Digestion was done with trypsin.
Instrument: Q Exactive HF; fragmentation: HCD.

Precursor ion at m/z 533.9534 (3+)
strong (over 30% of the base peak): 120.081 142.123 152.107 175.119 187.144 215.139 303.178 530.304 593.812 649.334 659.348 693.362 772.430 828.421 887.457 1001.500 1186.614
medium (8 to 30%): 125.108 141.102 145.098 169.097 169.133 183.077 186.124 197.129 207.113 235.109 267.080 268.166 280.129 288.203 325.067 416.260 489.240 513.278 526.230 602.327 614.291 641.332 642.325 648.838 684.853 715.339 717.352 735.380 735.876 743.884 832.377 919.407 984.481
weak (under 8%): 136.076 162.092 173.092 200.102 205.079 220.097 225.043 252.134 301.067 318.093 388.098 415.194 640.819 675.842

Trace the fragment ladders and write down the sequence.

Precursor record: m/z 533.9534 | charge 3+ | neutral mass 1598.838 Da.

Starting from water plus a proton (19.018), the y series reads from the C-terminus:
y1 175.119: +156.101 = R
y2 288.203: +113.084 = L/I
y3 416.260: +128.057 = Q
y4 530.304: +114.044 = N
y5 659.348: +129.044 = E
y6 772.430: +113.082 = L/I
y7 887.457: +115.027 = D
y8 1001.500: +114.043 = N
y9 1186.614: +185.114 = K(+57.02)
Between the last y ion and the whole peptide (MH+): 413.23 = a stretch of undetermined residues

The b series goes from the N-terminus, and its starting value is a proton (1.007):
b2 215.139: +214.132 = a gap that fits L/I + T (order open)
b(n) 828.421: +613.282 = a stretch of undetermined residues

From b 215.139, y 1186.614 and the neutral mass: 199.10 = a gap that fits A + Q (order open)

Sequence with mass gaps: <214.132><199.10>K[+57.0215]NDLENQLR. Leu and Ile weigh the same, so both are written L.

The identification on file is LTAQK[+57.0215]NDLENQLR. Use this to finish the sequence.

LT accounts for the 214.132 gap (calc. 214.132).
AQ accounts for the 199.10 gap (calc. 199.096).
Peptide mass: 1598.838 Da (calculated).

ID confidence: very likely, 90%
Fragment ions: 145.098 -> int(TA-CO), 173.092 -> int(TA), 175.119 -> y1, 187.144 -> a2, 197.129 -> b2-H2O, 200.102 -> int(AQ), 215.139 -> b2, 268.166 -> b3-H2O, 288.203 -> y2, 415.194 -> int(K[+57.0215]ND), 416.260 -> y3, 513.278 -> y4-NH3, 530.304 -> y4, 593.812 -> y9 2+, 641.332 -> y5-H2O, 642.325 -> y5-NH3, 648.838 -> y10-H2O 2+, 649.334 -> y10-NH3 2+, 659.348 -> y5, 684.853 -> y11-NH3 2+, 693.362 -> y11 2+, 743.884 -> y12 2+, 772.430 -> y6, 828.421 -> b7, 887.457 -> y7, 984.481 -> y8-NH3, 1001.500 -> y8, 1186.614 -> y9